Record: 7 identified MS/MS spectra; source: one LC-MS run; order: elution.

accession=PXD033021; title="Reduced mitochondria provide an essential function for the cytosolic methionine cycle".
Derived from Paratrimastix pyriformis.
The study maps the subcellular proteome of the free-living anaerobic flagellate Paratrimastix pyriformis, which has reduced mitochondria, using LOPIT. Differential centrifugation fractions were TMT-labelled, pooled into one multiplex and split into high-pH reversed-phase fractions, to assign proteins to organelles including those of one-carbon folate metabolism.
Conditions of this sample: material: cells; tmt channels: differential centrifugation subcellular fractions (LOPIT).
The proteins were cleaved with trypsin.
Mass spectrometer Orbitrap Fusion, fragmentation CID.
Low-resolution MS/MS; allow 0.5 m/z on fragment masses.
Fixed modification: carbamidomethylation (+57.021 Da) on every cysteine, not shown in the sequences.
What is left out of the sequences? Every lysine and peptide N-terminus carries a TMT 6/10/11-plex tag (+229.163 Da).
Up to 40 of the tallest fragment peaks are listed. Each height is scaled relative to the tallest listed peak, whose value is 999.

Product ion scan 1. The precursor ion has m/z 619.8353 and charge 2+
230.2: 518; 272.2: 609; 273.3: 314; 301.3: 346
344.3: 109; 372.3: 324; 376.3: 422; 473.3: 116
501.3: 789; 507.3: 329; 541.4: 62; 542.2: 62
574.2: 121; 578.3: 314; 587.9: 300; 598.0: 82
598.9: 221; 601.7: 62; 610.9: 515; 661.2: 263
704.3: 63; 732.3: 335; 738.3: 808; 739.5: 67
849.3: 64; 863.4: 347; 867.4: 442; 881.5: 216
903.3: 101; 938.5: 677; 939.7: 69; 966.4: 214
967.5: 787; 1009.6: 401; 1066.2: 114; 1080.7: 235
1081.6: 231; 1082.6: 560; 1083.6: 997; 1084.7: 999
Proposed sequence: AAECAMK (prob. 99%)
Order taken from the database: none
Peak labels:
  376.3 y1
  507.3 y2
  578.3 y3
  738.3 y4
  867.4 y5
  938.5 y6
  301.3 b1
  372.3 b2
  501.3 b3
  661.2 b4
  732.3 b5
  863.4 b6
  849.3 y5-H2O
  344.3 a2
  473.3 a3
  704.3 a5
  610.9 prec-H2O++

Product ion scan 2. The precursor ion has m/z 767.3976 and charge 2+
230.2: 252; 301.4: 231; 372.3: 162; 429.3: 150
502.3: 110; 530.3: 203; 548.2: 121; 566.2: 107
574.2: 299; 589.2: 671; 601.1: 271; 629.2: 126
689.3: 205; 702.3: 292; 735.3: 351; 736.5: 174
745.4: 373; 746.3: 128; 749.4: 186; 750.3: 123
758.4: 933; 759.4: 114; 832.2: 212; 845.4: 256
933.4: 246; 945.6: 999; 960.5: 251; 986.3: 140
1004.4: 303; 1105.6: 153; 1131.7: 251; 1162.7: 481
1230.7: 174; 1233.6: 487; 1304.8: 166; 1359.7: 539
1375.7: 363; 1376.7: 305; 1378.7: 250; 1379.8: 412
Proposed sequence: AAGTATGGEWVER (prob. 99%)
Order taken from the database: G7-E9
Peak labels:
  589.2 y4
  832.2 y7
  933.4 y8
  1004.4 y9
  1105.6 y10
  1162.7 y11
  1233.6 y12
  301.4 b1
  372.3 b2
  429.3 b3
  530.3 b4
  702.3 b6
  945.6 b9
  1131.7 b10
  1230.7 b11
  1359.7 b12
  502.3 a4
  758.4 prec-H2O++

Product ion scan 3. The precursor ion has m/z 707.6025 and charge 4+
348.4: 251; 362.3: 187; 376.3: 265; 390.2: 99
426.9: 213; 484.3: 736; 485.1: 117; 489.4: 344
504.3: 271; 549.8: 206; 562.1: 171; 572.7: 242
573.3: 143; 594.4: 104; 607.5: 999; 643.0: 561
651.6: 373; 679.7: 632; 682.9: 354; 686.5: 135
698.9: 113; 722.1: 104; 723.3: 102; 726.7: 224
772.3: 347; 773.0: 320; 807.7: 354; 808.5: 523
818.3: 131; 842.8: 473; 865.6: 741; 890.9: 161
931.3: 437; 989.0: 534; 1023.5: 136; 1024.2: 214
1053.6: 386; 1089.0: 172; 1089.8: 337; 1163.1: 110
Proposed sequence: CVPHEDMDAWGRPPPAMFQK (prob. 99%)
Order taken from the database: P3-E5, G11-R12, P14-A16
Peak labels:
  376.3 y1
  504.3 y2
  651.6 y3
  679.7 y10++
  772.3 y11++
  865.6 y13++
  931.3 y14++
  390.2 b1
  489.4 b2
  426.9 b5++
  484.3 b6++
  549.8 b7++
  607.5 b8++
  643.0 b9++
  842.8 b12++
  562.1 b12+++
  890.9 b13++
  594.4 b13+++
  1023.5 b16++
  682.9 b16+++
  1089.0 b17++
  818.3 b19+++
  362.3 a1 or b4++
  726.7 b17+++ or b10-H2O++

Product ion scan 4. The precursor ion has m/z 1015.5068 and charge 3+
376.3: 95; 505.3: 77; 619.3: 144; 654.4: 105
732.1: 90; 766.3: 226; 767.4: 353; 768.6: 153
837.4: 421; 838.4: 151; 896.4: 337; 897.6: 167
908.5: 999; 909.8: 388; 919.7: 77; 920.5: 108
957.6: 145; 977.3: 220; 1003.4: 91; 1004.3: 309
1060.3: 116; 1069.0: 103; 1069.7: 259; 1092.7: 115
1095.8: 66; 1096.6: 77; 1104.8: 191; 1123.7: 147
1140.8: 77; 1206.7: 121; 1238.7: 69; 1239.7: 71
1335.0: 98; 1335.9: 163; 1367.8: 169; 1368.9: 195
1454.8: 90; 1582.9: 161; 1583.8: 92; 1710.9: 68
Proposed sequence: GYGFIELNDESQQQNAIAAM(+15.99)NEK (prob. 99%)
Order taken from the database: G1-F4, L7-N8, A16-I17
Peak labels:
  376.3 y1
  505.3 y2
  619.3 y3
  766.3 y4
  837.4 y5
  908.5 y6
  1092.7 y8
  1206.7 y9
  732.1 y11++
  654.4 b4
  767.4 b5
  896.4 b6
  1123.7 b8
  1238.7 b9
  1367.8 b10
  1454.8 b11
  1582.9 b12
  1710.9 b13
  977.3 b15++
  1069.0 b17++
  1104.8 b18++
  1335.0 b22++
  1060.3 b17-H2O++
  1003.4 b16-H2O++ or y7-H2O
  838.4 y5 isotope
  897.6 b6 isotope
  1583.8 b12 isotope

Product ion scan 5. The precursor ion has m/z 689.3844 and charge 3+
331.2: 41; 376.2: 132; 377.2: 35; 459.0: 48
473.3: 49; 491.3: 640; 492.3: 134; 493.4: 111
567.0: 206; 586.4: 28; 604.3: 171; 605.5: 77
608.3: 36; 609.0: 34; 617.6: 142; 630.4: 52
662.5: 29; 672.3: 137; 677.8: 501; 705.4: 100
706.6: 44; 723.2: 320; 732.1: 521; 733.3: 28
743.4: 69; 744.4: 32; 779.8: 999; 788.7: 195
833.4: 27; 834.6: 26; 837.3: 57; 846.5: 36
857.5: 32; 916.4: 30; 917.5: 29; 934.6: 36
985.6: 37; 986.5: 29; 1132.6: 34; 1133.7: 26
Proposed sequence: TPAMINQFTQTLDK (prob. 99%)
Order taken from the database: P2-M4
Peak labels:
  376.2 y1
  491.3 y2
  604.3 y3
  705.4 y4
  833.4 y5
  934.6 y6
  662.5 y9++
  331.2 b1
  630.4 b4
  743.4 b5
  857.5 b6
  985.6 b7
  1132.6 b8
  567.0 b8++
  617.6 b9++
  732.1 b11++
  788.7 b12++
  473.3 y2-H2O
  586.4 y3-H2O
  608.3 b9-H2O++
  672.3 b10-H2O++
  723.2 b11-H2O++
  377.2 y1 isotope
  492.3 y2 isotope
  706.6 y4 isotope
  744.4 b5 isotope
  986.5 b7 isotope
  1133.7 b8 isotope

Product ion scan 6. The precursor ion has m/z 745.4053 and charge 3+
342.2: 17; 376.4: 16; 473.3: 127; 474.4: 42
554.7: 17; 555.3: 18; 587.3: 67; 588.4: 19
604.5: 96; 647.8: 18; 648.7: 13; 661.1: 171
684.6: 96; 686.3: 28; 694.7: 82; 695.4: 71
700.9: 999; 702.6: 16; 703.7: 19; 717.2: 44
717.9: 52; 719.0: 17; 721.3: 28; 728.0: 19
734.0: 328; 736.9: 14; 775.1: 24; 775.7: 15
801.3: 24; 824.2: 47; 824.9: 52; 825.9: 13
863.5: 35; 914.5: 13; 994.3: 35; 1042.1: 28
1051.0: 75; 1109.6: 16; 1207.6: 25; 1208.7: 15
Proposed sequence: MCDDPIFVIIDVNPK (prob. 99%)
Order taken from the database: M1-V8, P14-K15
Peak labels:
  473.3 y2
  587.3 y3
  686.3 y4
  801.3 y5
  1207.6 b8
  604.5 b8++
  661.1 b9++
  717.2 b10++
  775.1 b11++
  474.4 y2 isotope
  588.4 y3 isotope
  1208.7 b8 isotope

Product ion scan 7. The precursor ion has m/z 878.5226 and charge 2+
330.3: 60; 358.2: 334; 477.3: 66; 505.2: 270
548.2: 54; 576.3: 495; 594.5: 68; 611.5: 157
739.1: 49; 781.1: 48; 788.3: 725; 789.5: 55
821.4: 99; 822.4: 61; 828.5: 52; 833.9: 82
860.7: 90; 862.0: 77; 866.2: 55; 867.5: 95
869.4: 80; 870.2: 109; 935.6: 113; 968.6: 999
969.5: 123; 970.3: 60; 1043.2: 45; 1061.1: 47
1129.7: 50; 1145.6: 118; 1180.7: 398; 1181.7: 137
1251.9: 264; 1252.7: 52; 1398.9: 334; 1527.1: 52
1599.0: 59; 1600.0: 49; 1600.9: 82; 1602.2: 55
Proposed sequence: QFAPDFPLPLLLR (prob. 99%)
Order taken from the database: P4-D5, P7-L8, P9-R13
Peak labels:
  611.5 y5
  821.4 y7
  968.6 y8
  1180.7 y10
  1251.9 y11
  1398.9 y12
  358.2 b1
  505.2 b2
  576.3 b3
  788.3 b5
  935.6 b6
  1145.6 b8
  594.5 y5-NH3
  330.3 a1
  477.3 a2
  548.2 a3
  869.4 prec-H2O++
  822.4 y7 isotope
  969.5 y8 isotope
  1181.7 y10 isotope